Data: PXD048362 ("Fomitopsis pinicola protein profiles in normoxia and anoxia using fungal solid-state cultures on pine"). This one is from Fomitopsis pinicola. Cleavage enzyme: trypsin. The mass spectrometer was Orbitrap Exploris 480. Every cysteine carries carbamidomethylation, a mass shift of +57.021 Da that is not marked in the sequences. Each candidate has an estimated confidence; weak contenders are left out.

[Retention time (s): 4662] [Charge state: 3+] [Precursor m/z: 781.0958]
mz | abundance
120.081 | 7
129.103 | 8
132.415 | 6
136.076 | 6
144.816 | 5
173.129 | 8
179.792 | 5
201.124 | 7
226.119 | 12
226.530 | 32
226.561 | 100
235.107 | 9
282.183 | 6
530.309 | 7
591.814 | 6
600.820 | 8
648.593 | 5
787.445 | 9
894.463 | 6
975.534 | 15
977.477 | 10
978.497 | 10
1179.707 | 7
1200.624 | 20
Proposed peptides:
* ISVPTSAGTLTIPQTSGSIALNGR (60%)
Measured neutral mass: 2340.266 Da
Peak identities: a2 = 173.129 | b2 = 201.124 | b3-H2O = 282.183 | y5 = 530.309 | y12-H2O(2+) = 591.814 | y12(2+) = 600.820 | y8 = 787.445 | y10 = 975.534 | y12 = 1200.624